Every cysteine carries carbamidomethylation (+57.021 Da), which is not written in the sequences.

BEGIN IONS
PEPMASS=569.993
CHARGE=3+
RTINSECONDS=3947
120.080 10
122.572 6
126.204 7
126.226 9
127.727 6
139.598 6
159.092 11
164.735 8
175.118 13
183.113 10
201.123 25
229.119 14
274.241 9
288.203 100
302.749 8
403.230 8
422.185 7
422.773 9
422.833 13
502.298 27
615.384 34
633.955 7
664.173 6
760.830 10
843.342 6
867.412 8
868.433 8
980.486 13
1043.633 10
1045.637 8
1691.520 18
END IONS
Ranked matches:
- LDAVEHTTLIIVDLR (prob. 99%)
Monoisotopic mass: 1706.9567 Da; Share of listed intensity explained: 58%; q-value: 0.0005; From protein: Apolipophorins (apolpp, Q9V496); Position in protein: 2070-2084; Precursor neutral mass: 1706.957 Da; Order not shown by the fragments: L1-D2, A3-H6
Identified fragments:
288.203: y2
615.384: y5
502.298: y4
201.123: a2
229.119: b2
980.486: b9
175.118: y1
1043.633: y9
867.412: b8
403.230: y3

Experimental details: The sample under study is from Drosophila melanogaster. Sample details: material: flight muscle. Protease for the digest: trypsin. Which instrument and fragmentation? Q Exactive HF and HCD.